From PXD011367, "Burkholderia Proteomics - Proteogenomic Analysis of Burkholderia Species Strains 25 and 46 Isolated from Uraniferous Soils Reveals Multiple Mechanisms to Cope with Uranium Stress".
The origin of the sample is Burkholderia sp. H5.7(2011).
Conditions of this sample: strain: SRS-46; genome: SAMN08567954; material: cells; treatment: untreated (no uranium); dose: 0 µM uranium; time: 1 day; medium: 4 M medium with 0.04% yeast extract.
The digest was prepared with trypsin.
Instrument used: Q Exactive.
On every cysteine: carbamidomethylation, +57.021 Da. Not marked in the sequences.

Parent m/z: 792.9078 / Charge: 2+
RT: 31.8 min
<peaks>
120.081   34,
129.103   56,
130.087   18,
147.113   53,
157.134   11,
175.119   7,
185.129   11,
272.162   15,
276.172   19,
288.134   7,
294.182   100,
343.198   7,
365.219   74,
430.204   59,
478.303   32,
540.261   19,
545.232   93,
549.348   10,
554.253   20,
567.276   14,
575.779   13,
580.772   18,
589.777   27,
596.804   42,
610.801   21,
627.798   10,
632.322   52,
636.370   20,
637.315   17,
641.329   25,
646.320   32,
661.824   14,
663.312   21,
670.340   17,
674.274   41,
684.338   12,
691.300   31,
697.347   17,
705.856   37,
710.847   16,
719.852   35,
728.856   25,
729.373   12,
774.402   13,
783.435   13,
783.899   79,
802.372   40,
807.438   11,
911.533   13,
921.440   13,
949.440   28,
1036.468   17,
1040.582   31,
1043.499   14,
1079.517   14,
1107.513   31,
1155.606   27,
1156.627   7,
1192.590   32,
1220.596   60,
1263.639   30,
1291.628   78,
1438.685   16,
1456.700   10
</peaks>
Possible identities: {"RASDDEKFSALAFK": "99%"}
Modified residues: none
Formula: C70H109N19O23
Mass error: +4.2 ppm
Matched intensity: 77%
Bond coverage: 10 of 13
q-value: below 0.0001
Protein match: Elongation factor G (fusA, A0A2S8I1P6)
Order taken from the database: R1-D4
Peak annotations: 120.081 = Imm-F; 129.103 = y1-H2O; 130.087 = y1-NH3; 147.113 = y1; 157.134 = internal AL-CO; 185.129 = internal AL; 272.162 = internal SAL; 276.172 = y2-H2O; 294.182 = y2; 343.198 = internal SALA; 365.219 = y3; 430.204 = b4; 478.303 = y4; 545.232 = b5; 549.348 = y5; 554.253 = b10(2+); 610.801 = b11(2+); 636.370 = y6; 637.315 = b12-H2O(2+); 646.320 = b12(2+); 670.340 = y12-H2O(2+); 674.274 = b6; 705.856 = y13-H2O(2+); 710.847 = b13-H2O(2+); 719.852 = b13(2+); 783.435 = y7; 783.899 = precursor-H2O(2+); 802.372 = b7; 911.533 = y8; 921.440 = a8; 949.440 = b8; 1036.468 = b9; 1040.582 = y9; 1079.517 = a10; 1107.513 = b10; 1155.606 = y10; 1192.590 = a11; 1220.596 = b11; 1263.639 = a12; 1291.628 = b12; 1438.685 = b13